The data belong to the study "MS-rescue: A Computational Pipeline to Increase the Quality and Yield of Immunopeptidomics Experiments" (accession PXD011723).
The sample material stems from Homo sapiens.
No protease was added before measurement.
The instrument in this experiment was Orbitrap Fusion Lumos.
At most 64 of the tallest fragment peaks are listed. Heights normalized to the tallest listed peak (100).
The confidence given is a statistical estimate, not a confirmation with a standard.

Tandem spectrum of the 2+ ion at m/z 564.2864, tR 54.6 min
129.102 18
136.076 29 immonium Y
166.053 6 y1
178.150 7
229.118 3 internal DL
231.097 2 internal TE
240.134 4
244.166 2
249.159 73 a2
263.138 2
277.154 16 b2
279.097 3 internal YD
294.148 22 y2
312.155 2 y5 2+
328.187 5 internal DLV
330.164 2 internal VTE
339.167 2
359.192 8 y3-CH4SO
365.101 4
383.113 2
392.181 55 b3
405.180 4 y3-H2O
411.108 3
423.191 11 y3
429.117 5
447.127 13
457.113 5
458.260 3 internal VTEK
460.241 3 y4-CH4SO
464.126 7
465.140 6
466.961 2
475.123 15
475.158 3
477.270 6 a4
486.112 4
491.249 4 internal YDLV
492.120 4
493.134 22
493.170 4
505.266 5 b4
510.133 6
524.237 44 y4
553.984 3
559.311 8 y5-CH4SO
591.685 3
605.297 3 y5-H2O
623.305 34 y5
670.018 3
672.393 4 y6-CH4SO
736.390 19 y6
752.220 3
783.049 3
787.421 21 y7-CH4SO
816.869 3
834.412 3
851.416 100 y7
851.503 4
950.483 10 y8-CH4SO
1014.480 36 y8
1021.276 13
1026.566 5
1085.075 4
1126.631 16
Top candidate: LYDLVTEKM[Oxidation] - 99%
Modifications: oxidation on M9 | Formula: C50H82N10O17S | Calculated mass: 1126.5580 Da | Error: +0.2 ppm | Backbone bonds with an ion: 8 of 8 | Protein match: Nucleotide exchange factor SIL1 (SIL1, Q9H173) | Protein positions: 336-344 | Protein's organism: Homo sapiens | Neutral mass: 1126.558 Da | Residues whose order the peaks leave open: none